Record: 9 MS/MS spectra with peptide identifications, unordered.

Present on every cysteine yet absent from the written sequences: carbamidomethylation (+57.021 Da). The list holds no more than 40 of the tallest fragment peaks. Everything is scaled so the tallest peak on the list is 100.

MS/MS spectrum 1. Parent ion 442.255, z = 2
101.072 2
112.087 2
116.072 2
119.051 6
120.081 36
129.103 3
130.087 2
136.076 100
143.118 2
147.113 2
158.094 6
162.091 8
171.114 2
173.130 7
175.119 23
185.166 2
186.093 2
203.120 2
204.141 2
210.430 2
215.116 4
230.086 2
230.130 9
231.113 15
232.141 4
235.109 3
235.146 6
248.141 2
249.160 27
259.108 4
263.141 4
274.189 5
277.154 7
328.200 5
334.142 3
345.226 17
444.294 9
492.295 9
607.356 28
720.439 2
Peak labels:
- 112.087: immonium R-NH3
- 136.076: immonium Y
- 143.118: int(IG-CO)
- 158.094: y1-NH3
- 171.114: int(IG)
- 175.119: y1
- 215.116: y2-NH3
- 232.141: y2
- 235.146: int(YV-CO)
- 249.160: a2
- 263.141: int(YV)
- 277.154: b2
- 328.200: y3-NH3
- 345.226: y3
- 444.294: y4
- 607.356: y5
- 720.439: y6
Possible sequences:
1. YLYVIGR: 99%

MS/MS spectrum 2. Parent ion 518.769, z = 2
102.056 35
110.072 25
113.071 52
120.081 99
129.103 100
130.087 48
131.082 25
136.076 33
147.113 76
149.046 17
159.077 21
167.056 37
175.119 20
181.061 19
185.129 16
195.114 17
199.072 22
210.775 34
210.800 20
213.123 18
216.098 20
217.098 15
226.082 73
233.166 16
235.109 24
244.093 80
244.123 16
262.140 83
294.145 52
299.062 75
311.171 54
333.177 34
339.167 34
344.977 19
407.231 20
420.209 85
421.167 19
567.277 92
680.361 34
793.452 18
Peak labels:
- 102.056: a1
- 120.081: immonium F
- 129.103: y1-H2O
- 130.087: y1-NH3
- 131.082: int(SA-CO)
- 147.113: y1
- 159.077: int(SA)
- 216.098: a2
- 217.098: int(FS-H2O)
- 226.082: b2-H2O
- 235.109: int(FS)
- 244.093: b2
- 262.140: y2
- 333.177: y3
- 339.167: b3-H2O
- 420.209: y4
- 567.277: y5
- 680.361: y6
- 793.452: y7
Possible sequences:
1. ENLLFSADK: 99%

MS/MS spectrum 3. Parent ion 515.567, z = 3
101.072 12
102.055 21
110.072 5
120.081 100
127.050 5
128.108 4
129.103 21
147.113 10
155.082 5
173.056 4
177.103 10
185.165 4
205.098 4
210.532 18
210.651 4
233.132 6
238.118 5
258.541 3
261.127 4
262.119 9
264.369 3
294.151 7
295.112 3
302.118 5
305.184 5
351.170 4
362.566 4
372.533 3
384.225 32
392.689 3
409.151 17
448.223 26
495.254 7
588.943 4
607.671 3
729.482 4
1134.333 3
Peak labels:
- 101.072: immonium Q
- 102.055: immonium E
- 120.081: immonium F
- 129.103: y1-H2O
- 147.113: y1
- 155.082: int(PG)
- 177.103: int(GF-CO)
- 205.098: int(GF)
- 233.132: int(M(+15.99)I-CO)
- 261.127: int(M(+15.99)I)
- 262.119: b2
- 294.151: y2
- 295.112: int(FM(+15.99))
- 302.118: int(PGM(+15.99))
- 351.170: y3
- 384.225: y4-CH4SO
- 409.151: b3
- 448.223: y4
Possible sequences:
1. NFM(+15.99)IQGGGFEPGM(+15.99)K: 90%

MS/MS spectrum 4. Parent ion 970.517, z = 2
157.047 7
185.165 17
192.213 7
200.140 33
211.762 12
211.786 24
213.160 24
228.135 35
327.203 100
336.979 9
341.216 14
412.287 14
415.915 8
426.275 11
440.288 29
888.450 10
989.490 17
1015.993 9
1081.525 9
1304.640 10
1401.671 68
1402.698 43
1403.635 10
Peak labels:
- 185.165: a2
- 200.140: int(LN-CO)
- 213.160: b2
- 228.135: int(LN)
- 327.203: b3
- 341.216: int(LNI)
- 440.288: b4
- 888.450: y8
- 989.490: y9
- 1304.640: y12
- 1401.671: y13
Possible sequences:
1. VLNIVPSLDTPVCQASAR: 90%

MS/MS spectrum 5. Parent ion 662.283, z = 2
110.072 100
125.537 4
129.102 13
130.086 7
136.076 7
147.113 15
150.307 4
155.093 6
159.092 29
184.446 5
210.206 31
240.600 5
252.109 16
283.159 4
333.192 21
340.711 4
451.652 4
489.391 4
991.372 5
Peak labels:
- 110.072: immonium H
- 129.102: y1-H2O
- 130.086: y1-NH3
- 136.076: immonium Y
- 147.113: y1
- 159.092: immonium W
- 252.109: b2
- 333.192: y2
- 991.372: b9
Possible sequences:
1. HNSDASYTDWK: 90%

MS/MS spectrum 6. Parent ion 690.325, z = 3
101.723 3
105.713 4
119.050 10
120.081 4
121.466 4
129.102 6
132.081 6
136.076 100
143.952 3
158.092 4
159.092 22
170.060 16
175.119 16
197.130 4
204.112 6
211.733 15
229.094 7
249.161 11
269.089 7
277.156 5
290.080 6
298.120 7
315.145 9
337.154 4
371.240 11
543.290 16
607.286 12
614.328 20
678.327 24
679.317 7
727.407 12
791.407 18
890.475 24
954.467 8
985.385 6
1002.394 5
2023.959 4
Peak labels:
- 136.076: immonium Y
- 158.092: y1-NH3
- 159.092: immonium W
- 175.119: y1
- 229.094: int(NN)
- 249.161: int(LY-CO)
- 277.156: int(LY)
- 290.080: int(CE)
- 298.120: b2-NH3
- 315.145: b2
- 371.240: y3-CH4SO
- 543.290: y5-CH4SO
- 607.286: y5
- 614.328: y6-CH4SO
- 678.327: y6
- 727.407: y7-CH4SO
- 791.407: y7
- 890.475: y8-CH4SO
- 954.467: y8
- 985.385: b8-NH3
Possible sequences:
1. WQCELGNNLYIAGDM(+15.99)LR: 90%

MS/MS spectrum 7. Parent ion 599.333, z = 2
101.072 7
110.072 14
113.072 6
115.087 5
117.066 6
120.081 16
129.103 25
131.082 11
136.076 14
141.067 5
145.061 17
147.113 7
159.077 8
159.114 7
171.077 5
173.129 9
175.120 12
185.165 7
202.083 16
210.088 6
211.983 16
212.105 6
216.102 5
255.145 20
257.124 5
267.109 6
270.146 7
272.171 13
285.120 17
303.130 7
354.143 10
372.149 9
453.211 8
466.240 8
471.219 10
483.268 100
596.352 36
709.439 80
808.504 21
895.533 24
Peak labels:
- 117.066: a2
- 131.082: int(GT-CO)
- 141.067: int(GT-H2O)
- 145.061: b2
- 159.077: int(GT)
- 175.120: y1
- 202.083: b3
- 212.105: int(PN)
- 255.145: y2-NH3
- 272.171: y2
- 285.120: b4-H2O
- 303.130: b4
- 372.149: b5-H2O
- 466.240: y4-NH3
- 471.219: b6-H2O
- 483.268: y4
- 596.352: y5
- 709.439: y6
- 808.504: y7
- 895.533: y8
Possible sequences:
1. SGGTSVLIPNPR: 99%

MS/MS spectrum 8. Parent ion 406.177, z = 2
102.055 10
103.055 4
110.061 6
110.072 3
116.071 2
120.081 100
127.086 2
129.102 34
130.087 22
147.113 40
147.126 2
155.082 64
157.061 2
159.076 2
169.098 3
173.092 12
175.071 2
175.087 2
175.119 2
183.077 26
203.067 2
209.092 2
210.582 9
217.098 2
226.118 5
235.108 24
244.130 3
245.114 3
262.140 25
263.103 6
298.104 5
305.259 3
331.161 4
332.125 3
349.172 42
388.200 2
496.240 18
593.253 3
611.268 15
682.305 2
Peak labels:
- 102.055: a1
- 120.081: immonium F
- 129.102: y1-H2O
- 130.087: y1-NH3
- 147.113: y1
- 173.092: a2
- 175.071: int(SD-CO)
- 183.077: b2-H2O
- 203.067: int(SD)
- 217.098: int(FS-H2O)
- 235.108: int(FS)
- 244.130: y2-H2O
- 245.114: y2-NH3
- 262.140: y2
- 263.103: int(DF)
- 298.104: b3-H2O
- 331.161: y3-H2O
- 349.172: y3
- 496.240: y4
- 593.253: y5-H2O
- 611.268: y5
- 682.305: y6
Possible sequences:
1. EADFSDK: 99%

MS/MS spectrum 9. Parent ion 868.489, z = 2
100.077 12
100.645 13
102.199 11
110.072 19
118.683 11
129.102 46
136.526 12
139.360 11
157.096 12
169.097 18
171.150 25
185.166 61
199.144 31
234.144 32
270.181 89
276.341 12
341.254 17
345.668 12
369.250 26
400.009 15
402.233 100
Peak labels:
- 110.072: immonium H
- 129.102: y1-H2O
- 157.096: int(VG)
- 169.097: int(PA)
- 171.150: a2
- 199.144: b2
- 234.144: y2
- 270.181: b3
- 341.254: a4
- 369.250: b4
- 402.233: y4
Possible sequences:
1. VVAVVGHLNSGTSIPASK: 90%

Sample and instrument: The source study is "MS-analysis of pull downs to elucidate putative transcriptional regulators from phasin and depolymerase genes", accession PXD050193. Organism of origin: Cupriavidus necator H16. The digestion used trypsin. MS/MS acquired on Q Exactive HF. Peaks come from MaxQuant's processed lists, in which most multiply charged fragments are given as 1+.